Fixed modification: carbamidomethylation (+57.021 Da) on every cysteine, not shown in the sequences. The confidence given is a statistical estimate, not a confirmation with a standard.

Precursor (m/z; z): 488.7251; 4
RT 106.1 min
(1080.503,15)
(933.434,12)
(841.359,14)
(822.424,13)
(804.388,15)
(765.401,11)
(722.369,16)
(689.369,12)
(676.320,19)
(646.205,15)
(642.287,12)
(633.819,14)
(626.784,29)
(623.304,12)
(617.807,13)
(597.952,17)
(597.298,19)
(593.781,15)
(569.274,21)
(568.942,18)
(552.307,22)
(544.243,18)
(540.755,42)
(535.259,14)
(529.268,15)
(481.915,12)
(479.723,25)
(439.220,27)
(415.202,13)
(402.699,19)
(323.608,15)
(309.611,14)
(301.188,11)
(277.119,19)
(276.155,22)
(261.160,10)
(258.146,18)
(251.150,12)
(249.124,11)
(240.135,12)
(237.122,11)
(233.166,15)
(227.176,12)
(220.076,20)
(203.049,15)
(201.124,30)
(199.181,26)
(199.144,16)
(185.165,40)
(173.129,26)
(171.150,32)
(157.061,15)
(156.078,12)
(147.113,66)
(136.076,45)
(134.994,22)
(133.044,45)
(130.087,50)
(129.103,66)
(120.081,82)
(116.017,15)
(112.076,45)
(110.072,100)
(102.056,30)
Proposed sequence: CSTCHLIFEDHIYEK
Probability correct: 99%
Also possible: none close
Modified residues: only the fixed ones | Formula: C85H126N22O27S2 | Calculated monoisotopic mass: 1950.8604 Da | Share of listed intensity explained: 64% | From protein: Adrenodoxin, mitochondrial (FDX1, P10109) | Neutral mass: 1950.871 Da | Residues the ladder does not order: none
Explained peaks: 102.056 [immonium E]; 110.072 [immonium H]; 120.081 [immonium F]; 129.103 [y_1-18]; 130.087 [y_1-17]; 133.044 [a_1]; 136.076 [immonium Y]; 147.113 [y_1]; 199.181 [internal LI-28]; 220.076 [a_2]; 227.176 [internal LI]; 233.166 [internal IF-28]; 249.124 [internal FE-28]; 251.150 [internal HL]; 258.146 [y_2-18]; 261.160 [internal IF]; 276.155 [y_2]; 277.119 [internal FE]; 323.608 [b_5(2+)]; 402.699 [y_6(2+)]; 439.220 [y_3]; 481.915 [y_11(3+)]; 535.259 [y_12(3+)]; 540.755 [y_8(2+)]; 552.307 [y_4]; 568.942 [y_13(3+)]; 569.274 [y_13(3+) isotope]; 597.298 [y_9(2+)]; 597.952 [y_14(3+)]; 646.205 [b_5]; 689.369 [y_5]; 722.369 [y_11(2+)]; 804.388 [y_6]; 933.434 [y_7]; 1080.503 [y_8]

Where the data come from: The biological material was derived from Homo sapiens. Sample details: material: colorectal tissue, microdissected cells (FFPE); clinical group: adenoma. The data were collected using HCD fragmentation.